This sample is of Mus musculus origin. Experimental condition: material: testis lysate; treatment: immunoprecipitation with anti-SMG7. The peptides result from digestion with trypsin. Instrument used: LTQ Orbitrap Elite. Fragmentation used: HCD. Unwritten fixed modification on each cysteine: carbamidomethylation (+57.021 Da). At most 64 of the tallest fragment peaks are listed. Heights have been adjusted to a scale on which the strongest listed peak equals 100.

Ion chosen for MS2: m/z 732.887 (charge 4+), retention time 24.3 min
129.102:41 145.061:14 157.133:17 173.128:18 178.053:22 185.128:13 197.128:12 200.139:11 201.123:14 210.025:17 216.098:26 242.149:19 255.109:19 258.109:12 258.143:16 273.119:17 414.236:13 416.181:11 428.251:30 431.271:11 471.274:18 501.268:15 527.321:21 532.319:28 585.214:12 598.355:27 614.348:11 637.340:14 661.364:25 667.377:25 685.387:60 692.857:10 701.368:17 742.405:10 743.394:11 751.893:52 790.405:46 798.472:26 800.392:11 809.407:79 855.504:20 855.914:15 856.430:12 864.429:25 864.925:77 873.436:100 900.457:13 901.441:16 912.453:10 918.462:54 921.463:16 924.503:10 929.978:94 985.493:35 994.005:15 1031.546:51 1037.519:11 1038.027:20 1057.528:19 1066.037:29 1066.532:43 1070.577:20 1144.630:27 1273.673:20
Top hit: LAKDVASLGSQLQDTQELLQEETRQK
ID confidence: very strong, 99%
Lower-ranked matches: none
Modifications: none | Theoretical neutral mass: 2927.5200 Da | Intensity explained: 86% | Cleavages seen: 21 of 25 | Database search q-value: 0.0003 | Species: Mus musculus
Explained peaks: {"y14²⁺": 873.44, "y15²⁺": 929.98, "y13²⁺": 809.41, "y14-NH3²⁺": 864.93, "b7": 685.39, "y7": 918.46, "y12²⁺": 751.89, "y8": 1031.55, "y6": 790.41, "y18²⁺ iso1": 1066.53, "y1-H2O": 129.10, "y16-NH3²⁺": 985.49, "b4": 428.25, "y18²⁺": 1066.04, "y4": 532.32, "y9": 1144.63, "b6": 598.36, "b8": 798.47, "internal SQ": 216.10, "y14-H2O²⁺": 864.43, "b7-H2O": 667.38, "y5": 661.36, "b5": 527.32, "y17²⁺ iso1": 1038.03, "b11": 1070.58, "y10": 1273.67, "y18-NH3²⁺": 1057.53, "internal QL": 242.15, "internal GSQ-H2O": 255.11, "internal SL-CO": 173.13, "y11²⁺": 701.37, "internal GSQ": 273.12, "a2": 157.13, "y15-NH3²⁺": 921.46, "y7-NH3": 901.44, "y2-NH3": 258.14, "y16²⁺": 994.01, "internal SL": 201.12, "internal GS": 145.06, "y10²⁺": 637.34, "internal AKDV": 414.24, "b2": 185.13, "y7-H2O": 900.46, "internal QE": 258.11, "y17²⁺": 1037.52, "internal AK": 200.14, "y3": 431.27, "y11-NH3²⁺": 692.86}